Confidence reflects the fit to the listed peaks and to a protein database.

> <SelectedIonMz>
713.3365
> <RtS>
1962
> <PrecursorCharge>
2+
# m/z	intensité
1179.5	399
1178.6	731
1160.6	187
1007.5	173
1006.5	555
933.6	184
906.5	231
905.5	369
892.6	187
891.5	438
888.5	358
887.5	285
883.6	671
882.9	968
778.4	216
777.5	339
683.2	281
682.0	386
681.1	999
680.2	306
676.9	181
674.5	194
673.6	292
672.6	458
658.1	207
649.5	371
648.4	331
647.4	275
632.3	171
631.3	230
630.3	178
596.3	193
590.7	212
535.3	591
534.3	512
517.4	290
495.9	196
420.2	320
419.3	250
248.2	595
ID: MNFKQELN[Deamidated]GN[Deamidated]TK 98%
Mods: deamidation on N8 and deamidation on N10 | Formula: C60H96N16O22S | Theoretical neutral mass: 1424.6606 Da | Precursor error: -1.5 ppm | Share of listed intensity explained: 49% | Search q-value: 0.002 | Order taken from the database: M1-N2, G9-N10, T11-K12
Explained peaks: y2 (248.2); y4 (420.2); y9^2 (517.4); y5 (535.3); y10^2 (590.7); y6-18 (630.3); b5-18 or y6-17 (631.3); y6 (648.4); b5 (649.5); y7 (777.5); y8-18 (887.5); b7 (891.5); b7 iso1 (892.6); y8 (905.5); y8 iso1 (906.5); b8 (1006.5); b8 iso1 (1007.5); b10-18 (1160.6); b10 (1178.6); b10 iso1 (1179.5)

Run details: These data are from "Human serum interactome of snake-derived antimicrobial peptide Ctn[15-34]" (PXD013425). Species sampled: Homo sapiens. Peptides were produced with trypsin as the protease. Acquisition details: instrument LTQ Orbitrap Velos, fragmentation CID. Fragments were measured at unit resolution, so match them within 0.5 m/z.